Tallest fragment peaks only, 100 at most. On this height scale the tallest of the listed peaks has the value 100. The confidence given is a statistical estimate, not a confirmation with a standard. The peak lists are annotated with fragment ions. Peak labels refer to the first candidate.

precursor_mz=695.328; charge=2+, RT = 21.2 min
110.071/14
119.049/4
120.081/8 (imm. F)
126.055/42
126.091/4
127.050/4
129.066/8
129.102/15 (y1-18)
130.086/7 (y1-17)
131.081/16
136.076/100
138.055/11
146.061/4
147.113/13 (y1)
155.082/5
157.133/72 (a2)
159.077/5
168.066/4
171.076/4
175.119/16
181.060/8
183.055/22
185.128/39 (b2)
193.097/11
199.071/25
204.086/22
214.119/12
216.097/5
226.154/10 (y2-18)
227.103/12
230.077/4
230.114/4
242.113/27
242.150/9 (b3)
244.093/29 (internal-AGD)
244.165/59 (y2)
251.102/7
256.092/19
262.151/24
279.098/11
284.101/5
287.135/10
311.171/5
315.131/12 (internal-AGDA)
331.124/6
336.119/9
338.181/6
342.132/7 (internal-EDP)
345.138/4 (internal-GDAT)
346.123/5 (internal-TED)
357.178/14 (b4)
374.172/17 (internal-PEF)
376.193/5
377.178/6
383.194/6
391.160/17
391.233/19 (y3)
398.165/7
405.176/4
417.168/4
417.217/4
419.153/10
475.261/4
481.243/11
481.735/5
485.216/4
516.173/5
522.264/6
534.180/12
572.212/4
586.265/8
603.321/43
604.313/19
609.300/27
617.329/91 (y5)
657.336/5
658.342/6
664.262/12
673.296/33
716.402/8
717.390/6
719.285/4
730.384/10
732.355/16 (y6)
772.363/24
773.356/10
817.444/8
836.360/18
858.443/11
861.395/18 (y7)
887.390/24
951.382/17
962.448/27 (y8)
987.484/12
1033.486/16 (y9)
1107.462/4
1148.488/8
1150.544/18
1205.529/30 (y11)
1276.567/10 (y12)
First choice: LAGDATEDPEFPK
P(correct): 99%
Mods: none; Calculated mass: 1388.6460 Da; Intensity explained: 37%; Bond coverage: 11 of 12; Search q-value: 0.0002; From protein: Sulfhydryl oxidase (Qsox1, Q7JQR3); Protein positions: 508-520; Measured neutral mass: 1388.641 Da
Apparently also in the isolation window: TNGYDYSTM(ox)YR (2+), giving y1 175.119, b2 216.097, y2 338.181, y3 485.216, y4 586.265, y5 673.296, y6 836.360, y7 951.382

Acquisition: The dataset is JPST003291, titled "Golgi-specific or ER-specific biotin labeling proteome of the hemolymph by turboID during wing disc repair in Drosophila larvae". The material is from Drosophila melanogaster. The sample: material: larval hemolymph; genotype: fat body Mgat2-V5-TurboID (Golgi-targeted); treatment: wing disc ablation. Proteins were cut into peptides with trypsin. Note that the data were acquired on Q Exactive with HCD fragmentation.